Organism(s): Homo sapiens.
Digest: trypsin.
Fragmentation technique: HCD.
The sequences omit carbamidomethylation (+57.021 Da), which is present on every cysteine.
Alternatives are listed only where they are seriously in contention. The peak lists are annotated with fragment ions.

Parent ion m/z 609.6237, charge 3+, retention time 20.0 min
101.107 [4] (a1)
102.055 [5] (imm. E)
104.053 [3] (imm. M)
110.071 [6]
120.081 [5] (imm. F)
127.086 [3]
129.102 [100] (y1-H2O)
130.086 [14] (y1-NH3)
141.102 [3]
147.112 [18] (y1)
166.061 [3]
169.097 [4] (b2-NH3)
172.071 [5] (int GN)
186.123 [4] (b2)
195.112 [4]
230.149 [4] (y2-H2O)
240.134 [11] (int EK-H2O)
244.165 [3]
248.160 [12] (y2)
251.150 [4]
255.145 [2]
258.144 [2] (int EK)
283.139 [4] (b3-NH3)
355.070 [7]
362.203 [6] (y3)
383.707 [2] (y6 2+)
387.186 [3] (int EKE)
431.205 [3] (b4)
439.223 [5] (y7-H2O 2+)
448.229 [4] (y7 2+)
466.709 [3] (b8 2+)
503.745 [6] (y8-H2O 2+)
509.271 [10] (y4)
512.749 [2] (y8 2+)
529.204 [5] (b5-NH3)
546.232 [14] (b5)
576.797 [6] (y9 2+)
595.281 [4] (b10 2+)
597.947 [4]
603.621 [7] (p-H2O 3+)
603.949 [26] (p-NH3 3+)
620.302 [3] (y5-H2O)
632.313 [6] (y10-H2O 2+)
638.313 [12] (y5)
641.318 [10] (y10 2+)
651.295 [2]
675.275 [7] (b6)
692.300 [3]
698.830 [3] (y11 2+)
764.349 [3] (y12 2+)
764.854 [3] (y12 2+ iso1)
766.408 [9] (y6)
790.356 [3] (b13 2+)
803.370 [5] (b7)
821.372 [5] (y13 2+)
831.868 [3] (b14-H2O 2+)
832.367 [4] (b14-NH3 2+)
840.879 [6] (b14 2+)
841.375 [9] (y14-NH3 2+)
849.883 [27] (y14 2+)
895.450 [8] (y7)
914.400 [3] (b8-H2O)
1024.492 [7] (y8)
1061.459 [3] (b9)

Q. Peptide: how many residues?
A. It has 15 residues.

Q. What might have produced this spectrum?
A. KGNMDEKEEKEFNTK, 0.99